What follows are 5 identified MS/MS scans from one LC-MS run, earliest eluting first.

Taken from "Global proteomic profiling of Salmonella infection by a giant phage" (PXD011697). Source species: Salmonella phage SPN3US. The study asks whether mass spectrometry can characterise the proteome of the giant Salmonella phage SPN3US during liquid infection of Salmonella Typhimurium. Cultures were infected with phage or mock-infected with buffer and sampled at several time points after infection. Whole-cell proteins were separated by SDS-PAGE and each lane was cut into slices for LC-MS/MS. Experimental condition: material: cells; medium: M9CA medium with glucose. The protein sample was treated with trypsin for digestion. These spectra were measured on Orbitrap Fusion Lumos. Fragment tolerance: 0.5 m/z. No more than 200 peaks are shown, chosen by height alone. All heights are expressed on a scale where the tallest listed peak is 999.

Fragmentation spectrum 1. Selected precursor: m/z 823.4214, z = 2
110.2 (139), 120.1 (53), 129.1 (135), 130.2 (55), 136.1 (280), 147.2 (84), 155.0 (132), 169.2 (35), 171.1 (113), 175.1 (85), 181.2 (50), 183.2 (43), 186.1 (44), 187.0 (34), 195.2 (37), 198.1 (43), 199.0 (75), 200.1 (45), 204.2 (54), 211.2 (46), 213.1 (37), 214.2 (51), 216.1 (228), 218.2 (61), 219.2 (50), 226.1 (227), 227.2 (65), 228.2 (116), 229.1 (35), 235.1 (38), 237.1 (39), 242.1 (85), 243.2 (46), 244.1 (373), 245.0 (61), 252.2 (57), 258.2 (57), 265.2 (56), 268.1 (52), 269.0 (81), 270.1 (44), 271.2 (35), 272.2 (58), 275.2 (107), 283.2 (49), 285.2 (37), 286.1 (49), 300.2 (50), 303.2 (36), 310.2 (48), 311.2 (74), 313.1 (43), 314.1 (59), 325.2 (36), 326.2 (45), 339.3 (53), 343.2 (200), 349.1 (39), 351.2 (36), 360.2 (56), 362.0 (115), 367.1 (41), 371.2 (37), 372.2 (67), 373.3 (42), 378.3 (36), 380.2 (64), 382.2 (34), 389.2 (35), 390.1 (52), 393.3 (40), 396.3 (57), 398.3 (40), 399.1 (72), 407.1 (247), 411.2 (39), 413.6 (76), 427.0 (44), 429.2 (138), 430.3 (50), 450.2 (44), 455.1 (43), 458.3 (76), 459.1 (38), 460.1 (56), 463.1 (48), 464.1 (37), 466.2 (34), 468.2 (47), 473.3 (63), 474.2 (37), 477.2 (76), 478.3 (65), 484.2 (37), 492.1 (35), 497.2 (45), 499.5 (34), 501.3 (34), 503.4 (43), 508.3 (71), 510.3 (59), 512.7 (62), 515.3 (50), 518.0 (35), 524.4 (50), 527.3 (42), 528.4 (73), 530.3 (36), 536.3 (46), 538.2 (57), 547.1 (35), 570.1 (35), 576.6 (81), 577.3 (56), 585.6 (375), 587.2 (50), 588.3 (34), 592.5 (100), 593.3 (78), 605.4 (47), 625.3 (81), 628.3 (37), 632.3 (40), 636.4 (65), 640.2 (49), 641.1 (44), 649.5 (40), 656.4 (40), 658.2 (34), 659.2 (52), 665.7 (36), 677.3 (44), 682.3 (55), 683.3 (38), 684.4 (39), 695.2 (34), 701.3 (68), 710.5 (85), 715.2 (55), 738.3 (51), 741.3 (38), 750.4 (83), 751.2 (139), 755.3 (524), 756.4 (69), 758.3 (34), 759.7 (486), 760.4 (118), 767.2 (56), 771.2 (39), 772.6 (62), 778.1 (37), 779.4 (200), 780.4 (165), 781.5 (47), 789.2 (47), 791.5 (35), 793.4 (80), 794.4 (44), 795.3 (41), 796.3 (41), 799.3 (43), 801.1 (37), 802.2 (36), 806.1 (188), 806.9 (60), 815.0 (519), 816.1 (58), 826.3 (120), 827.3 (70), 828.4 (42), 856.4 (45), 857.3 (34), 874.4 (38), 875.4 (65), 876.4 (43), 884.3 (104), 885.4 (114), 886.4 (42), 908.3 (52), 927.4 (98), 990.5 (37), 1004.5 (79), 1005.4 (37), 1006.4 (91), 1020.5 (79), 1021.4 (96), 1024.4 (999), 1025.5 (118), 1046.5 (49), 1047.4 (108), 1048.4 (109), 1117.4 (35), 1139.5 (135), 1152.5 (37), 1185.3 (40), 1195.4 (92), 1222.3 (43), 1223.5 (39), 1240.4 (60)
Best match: ERLEQLREDQMAK
P(correct): 90%
Matched intensity: 8%
Backbone bonds with an ion: 8 of 12
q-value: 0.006
Observed mass: 1644.828 Da
Identified fragments: {"585.6": "b9²⁺", "129.1": "y1-H2O", "592.5": "y5", "147.2": "y1", "269.0": "b2-NH3", "477.2": "y4", "528.4": "b4", "218.2": "y2", "510.3": "b4-H2O", "258.2": "a2", "286.1": "b2", "656.4": "b5", "349.1": "y3", "371.2": "a3", "990.5": "y8"}

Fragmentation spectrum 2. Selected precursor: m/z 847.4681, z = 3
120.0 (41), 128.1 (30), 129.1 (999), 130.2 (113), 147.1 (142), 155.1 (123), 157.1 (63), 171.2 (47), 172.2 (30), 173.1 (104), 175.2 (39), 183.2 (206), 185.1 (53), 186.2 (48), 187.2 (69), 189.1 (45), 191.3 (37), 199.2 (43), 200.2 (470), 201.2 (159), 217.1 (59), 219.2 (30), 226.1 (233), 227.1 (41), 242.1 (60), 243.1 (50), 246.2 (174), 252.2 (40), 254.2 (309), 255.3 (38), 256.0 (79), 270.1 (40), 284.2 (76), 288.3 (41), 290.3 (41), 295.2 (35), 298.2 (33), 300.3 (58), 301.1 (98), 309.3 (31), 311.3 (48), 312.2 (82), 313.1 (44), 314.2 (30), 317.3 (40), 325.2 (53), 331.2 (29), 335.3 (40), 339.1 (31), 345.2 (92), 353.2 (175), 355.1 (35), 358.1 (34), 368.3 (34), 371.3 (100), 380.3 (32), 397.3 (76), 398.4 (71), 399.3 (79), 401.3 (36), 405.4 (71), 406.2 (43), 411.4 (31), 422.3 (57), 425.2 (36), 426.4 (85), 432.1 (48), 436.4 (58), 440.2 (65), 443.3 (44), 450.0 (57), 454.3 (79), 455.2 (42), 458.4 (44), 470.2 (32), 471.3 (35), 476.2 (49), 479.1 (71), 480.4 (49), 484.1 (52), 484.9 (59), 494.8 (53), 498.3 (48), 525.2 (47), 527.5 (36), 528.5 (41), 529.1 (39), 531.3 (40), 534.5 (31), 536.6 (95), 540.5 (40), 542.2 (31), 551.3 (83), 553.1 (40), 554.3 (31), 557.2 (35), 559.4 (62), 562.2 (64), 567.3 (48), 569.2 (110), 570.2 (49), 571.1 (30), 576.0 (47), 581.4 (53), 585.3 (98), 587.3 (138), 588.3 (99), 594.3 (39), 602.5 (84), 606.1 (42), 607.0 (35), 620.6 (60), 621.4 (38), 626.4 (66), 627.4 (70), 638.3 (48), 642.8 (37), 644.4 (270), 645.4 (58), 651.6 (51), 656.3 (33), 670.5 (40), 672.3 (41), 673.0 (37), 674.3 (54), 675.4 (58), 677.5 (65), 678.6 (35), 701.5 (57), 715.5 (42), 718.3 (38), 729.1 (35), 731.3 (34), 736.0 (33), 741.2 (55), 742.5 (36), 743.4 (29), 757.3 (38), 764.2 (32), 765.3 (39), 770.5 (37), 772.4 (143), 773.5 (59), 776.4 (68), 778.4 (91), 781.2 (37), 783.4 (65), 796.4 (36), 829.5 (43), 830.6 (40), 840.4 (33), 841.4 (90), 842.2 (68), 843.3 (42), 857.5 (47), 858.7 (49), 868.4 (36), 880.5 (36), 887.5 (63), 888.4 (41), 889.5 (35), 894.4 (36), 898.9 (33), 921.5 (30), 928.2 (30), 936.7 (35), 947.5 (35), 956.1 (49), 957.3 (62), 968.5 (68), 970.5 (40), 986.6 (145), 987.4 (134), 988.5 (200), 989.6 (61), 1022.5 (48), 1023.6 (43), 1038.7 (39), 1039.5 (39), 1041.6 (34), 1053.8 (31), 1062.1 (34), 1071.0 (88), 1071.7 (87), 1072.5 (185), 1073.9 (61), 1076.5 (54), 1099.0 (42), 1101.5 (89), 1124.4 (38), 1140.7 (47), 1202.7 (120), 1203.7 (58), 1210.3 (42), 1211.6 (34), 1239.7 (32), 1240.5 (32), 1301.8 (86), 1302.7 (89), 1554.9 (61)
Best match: VTAKPATTSEPGVVTLTDKPSDVVK
P(correct): 99%
Matched intensity: 33%
Backbone bonds with an ion: 15 of 24
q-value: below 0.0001
Observed mass: 2539.382 Da
Identified fragments: {"129.1": "y1-H2O", "200.2": "b4²⁺", "254.2": "b3-H2O", "644.4": "y6", "183.2": "b2-H2O", "988.5": "y9", "246.2": "y2", "986.6": "b10", "772.4": "y7", "147.1": "y1", "1202.7": "y11", "173.1": "a2 or y3²⁺", "345.2": "y3", "778.4": "y15²⁺", "1101.5": "y10", "1302.7": "y12 M+1", "1071.0": "y21²⁺", "1301.8": "y12", "551.3": "b6-NH3 or y10²⁺", "887.5": "y8", "1554.9": "y15", "989.6": "y9 M+1", "773.5": "y7 M+1", "1203.7": "y11 M+1", "645.4": "y6 M+1", "1140.7": "b12", "857.5": "b9", "888.4": "y8 M+1", "770.5": "b8", "1239.7": "b13"}

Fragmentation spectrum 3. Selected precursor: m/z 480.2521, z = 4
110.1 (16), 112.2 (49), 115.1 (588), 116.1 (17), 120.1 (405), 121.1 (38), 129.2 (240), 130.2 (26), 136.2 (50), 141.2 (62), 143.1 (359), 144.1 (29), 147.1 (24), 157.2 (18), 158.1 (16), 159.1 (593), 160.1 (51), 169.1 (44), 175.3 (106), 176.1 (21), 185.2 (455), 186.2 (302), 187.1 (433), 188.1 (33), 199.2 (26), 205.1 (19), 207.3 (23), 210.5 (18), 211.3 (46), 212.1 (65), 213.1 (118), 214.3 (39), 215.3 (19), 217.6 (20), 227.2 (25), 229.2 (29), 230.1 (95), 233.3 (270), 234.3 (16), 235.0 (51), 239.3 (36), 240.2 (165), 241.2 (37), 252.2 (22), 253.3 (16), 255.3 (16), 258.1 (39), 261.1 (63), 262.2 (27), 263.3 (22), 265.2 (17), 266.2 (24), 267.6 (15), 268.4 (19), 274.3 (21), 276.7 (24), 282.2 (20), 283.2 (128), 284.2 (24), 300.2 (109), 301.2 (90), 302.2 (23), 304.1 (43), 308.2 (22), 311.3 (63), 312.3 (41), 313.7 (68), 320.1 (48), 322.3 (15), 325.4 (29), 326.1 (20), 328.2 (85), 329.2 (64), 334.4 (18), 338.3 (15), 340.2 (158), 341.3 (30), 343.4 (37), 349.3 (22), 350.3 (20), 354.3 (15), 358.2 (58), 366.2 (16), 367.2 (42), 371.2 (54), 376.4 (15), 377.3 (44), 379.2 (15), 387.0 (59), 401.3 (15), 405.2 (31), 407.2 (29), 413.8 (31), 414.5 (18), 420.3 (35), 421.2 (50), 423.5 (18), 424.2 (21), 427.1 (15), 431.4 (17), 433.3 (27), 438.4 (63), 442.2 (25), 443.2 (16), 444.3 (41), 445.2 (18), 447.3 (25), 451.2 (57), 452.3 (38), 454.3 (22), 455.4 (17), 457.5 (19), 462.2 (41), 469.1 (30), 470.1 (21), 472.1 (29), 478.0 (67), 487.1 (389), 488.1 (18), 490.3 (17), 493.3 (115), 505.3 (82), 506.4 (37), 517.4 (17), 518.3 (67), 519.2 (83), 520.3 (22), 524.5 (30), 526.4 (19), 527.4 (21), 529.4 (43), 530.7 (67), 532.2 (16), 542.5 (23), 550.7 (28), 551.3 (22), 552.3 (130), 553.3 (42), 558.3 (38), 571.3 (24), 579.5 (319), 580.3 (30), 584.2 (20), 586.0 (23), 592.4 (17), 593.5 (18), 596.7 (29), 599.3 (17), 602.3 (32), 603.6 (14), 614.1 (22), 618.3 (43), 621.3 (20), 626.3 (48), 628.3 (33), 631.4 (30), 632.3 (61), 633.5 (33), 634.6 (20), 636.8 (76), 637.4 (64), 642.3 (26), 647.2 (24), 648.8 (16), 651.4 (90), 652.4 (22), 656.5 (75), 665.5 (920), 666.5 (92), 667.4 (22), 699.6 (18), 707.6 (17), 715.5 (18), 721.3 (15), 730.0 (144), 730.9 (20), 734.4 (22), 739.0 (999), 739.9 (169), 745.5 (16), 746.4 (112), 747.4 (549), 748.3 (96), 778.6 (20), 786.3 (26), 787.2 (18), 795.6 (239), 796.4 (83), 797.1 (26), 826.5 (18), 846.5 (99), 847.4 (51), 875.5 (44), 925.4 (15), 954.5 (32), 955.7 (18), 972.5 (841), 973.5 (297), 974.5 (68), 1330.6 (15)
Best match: AASVIFGDGKPHSVTFER
P(correct): 99%
Matched intensity: 40%
Backbone bonds with an ion: 13 of 17
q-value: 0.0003
Observed mass: 1916.979 Da
Identified fragments: {"739.0": "y13²⁺", "665.5": "y12²⁺", "972.5": "y8", "115.1": "a2", "120.1": "imm(F)", "487.1": "y8²⁺ or y13-H2O³⁺", "143.1": "b2", "579.5": "y10²⁺", "973.5": "y8 M+1", "795.6": "y14²⁺", "730.0": "y13-H2O²⁺", "552.3": "y4", "493.3": "y13³⁺", "175.3": "y1", "230.1": "b3", "651.4": "y5", "451.2": "y3", "875.5": "y7", "304.1": "y2", "553.3": "y4 M+1", "442.2": "b5", "652.4": "y5 M+1"}

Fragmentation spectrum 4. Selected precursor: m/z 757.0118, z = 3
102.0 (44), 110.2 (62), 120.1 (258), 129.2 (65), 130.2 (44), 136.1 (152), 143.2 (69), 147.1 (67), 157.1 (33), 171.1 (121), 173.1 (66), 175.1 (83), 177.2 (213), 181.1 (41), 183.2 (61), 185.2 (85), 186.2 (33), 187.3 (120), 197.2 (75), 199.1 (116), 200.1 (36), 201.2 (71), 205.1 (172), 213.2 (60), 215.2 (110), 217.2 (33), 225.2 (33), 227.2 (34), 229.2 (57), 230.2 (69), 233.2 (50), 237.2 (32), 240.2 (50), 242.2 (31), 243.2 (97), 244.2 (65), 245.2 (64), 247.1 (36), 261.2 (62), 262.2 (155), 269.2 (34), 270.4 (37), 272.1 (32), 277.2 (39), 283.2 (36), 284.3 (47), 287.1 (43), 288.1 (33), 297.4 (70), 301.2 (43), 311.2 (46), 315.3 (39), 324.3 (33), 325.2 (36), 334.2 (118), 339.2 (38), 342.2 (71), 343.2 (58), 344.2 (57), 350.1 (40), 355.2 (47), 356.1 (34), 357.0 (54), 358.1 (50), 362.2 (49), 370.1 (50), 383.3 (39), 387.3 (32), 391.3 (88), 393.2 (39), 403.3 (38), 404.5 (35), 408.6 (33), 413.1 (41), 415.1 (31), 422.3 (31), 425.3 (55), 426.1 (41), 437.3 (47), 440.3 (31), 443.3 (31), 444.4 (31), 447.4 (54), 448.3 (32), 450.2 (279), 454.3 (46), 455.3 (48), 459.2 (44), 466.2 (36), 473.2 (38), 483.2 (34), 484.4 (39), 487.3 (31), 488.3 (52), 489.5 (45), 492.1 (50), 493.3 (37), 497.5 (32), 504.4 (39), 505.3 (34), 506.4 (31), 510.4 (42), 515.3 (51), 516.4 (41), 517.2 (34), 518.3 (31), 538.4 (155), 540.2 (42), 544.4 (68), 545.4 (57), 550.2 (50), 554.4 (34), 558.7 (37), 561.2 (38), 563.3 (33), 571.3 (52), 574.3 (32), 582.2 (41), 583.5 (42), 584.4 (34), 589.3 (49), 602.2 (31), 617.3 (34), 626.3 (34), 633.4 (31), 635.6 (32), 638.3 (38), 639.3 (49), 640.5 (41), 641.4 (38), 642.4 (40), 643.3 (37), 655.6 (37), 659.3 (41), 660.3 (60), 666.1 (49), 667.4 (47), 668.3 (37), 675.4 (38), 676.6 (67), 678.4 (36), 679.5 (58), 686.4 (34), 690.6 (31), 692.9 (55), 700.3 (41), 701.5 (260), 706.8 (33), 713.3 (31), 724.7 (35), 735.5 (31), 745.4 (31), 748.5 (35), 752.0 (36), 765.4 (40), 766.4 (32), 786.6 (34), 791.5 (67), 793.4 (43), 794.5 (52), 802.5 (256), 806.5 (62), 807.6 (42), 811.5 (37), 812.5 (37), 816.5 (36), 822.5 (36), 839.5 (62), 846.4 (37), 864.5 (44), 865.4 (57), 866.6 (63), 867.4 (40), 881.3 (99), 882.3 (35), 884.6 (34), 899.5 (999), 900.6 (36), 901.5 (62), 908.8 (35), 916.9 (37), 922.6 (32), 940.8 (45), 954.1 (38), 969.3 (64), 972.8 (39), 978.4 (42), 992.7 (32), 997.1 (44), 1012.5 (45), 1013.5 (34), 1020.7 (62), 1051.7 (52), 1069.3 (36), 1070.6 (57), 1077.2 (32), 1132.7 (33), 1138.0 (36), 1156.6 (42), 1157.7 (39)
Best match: GFEIDNYM(+15.99)VDGIPTYFESR
P(correct): 99%
Matched intensity: 29%
Backbone bonds with an ion: 12 of 18
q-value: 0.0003
Observed mass: 2268.014 Da
Identified fragments: {"899.5": "y7", "450.2": "y7²⁺", "701.5": "y5", "120.1": "imm(F)", "802.5": "y6", "177.2": "a2", "205.1": "b2", "538.4": "y4", "262.2": "y2", "136.1": "imm(Y)", "334.2": "b3", "391.3": "y3", "175.1": "y1", "839.5": "b7", "447.4": "b4", "1012.5": "y8", "900.6": "y7 M+1", "1013.5": "y8 M+1"}

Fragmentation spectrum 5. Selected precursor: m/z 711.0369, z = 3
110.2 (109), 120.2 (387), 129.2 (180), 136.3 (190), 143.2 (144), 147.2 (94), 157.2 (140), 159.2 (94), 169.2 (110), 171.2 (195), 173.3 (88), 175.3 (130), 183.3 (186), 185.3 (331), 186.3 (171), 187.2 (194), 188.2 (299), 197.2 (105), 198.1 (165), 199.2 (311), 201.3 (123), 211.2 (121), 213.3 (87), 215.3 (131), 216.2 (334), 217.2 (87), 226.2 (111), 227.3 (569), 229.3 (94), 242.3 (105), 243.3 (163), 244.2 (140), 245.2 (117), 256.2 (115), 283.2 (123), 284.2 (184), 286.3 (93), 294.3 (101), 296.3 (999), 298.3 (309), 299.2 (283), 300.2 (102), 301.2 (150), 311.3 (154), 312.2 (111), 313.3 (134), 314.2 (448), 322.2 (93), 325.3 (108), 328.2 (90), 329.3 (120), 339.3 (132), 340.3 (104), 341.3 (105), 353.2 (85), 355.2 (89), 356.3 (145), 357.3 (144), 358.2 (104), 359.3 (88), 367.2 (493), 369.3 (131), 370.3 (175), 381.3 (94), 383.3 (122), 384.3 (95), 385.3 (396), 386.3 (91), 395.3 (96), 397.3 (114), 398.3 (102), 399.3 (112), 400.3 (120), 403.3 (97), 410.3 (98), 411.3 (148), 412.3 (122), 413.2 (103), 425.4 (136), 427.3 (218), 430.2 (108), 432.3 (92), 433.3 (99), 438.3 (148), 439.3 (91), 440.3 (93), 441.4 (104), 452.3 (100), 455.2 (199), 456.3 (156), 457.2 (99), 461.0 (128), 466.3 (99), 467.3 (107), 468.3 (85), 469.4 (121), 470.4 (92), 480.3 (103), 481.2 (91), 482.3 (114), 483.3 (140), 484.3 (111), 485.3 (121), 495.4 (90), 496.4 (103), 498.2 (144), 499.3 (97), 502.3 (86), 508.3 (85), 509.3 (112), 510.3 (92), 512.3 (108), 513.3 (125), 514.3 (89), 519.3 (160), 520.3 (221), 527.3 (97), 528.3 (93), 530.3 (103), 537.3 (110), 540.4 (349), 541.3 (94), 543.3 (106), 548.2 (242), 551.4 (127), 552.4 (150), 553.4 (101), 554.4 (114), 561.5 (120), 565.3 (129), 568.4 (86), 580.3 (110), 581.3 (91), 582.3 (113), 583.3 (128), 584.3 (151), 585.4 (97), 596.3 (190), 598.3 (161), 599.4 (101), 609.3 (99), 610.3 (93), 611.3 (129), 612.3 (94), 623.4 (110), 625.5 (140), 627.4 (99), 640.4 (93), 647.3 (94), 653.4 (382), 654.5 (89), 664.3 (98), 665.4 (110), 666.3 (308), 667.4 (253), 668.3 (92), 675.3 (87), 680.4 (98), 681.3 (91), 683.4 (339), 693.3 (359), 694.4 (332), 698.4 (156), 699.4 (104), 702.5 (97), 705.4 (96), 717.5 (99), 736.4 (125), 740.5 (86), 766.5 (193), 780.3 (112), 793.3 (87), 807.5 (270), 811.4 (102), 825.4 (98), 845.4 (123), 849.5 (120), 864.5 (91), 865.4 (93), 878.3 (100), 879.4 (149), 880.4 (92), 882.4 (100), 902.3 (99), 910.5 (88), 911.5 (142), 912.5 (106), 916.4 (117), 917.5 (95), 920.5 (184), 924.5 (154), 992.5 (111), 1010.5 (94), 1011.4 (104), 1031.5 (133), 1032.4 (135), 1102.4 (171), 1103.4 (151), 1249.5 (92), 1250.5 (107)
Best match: NTLGQLALAFADAFNAQHTK
P(correct): 99%
Matched intensity: 13%
Backbone bonds with an ion: 13 of 19
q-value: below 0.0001
Observed mass: 2130.089 Da
Identified fragments: {"314.2": "b6²⁺", "385.3": "y3", "120.2": "imm(F)", "540.4": "y15³⁺", "216.2": "b2", "698.4": "y6 or b7", "584.3": "y5", "625.5": "y11²⁺", "1031.5": "y9", "513.3": "y4", "845.4": "y7", "329.3": "b3", "916.4": "y8", "110.2": "imm(H)", "811.4": "b8", "882.4": "b9", "717.5": "y13²⁺ or b14²⁺", "627.4": "b6", "147.2": "y1", "1249.5": "y11"}